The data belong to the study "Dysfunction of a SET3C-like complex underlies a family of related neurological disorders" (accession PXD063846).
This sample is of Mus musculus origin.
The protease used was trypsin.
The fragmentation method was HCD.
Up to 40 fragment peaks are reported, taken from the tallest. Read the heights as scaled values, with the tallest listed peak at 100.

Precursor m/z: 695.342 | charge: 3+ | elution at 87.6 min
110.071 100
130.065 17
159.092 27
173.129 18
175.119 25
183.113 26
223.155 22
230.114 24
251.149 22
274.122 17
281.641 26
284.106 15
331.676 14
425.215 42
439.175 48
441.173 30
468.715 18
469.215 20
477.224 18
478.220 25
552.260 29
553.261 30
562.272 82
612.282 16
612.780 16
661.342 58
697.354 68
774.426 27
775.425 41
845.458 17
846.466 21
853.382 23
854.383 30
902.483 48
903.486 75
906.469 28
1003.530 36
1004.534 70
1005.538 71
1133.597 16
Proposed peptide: (ac)-C(cam)VHIWNTQTGALVHSYR
Chance of being right: 80%
Not ruled out: something unlisted (prob. 20%)
Fragment assignments:
110.071 100 immonium H
130.065 17 none
159.092 27 immonium W
173.129 18 none
175.119 25 y1
183.113 26 none
223.155 22 int HI-CO
230.114 24 int TQ
251.149 22 int HI
274.122 17 a2
281.641 26 y4++
284.106 15 b2-H2O
331.676 14 none
425.215 42 y3
439.175 48 b3
441.173 30 none
468.715 18 none
469.215 20 none
477.224 18 none
478.220 25 none
552.260 29 b4
553.261 30 none
562.272 82 y4
612.282 16 none
612.780 16 none
661.342 58 y5
697.354 68 none
774.426 27 y6
775.425 41 none
845.458 17 y7
846.466 21 none
853.382 23 none
854.383 30 none
902.483 48 y8
903.486 75 none
906.469 28 none
1003.530 36 y9
1004.534 70 none
1005.538 71 none
1133.597 16 none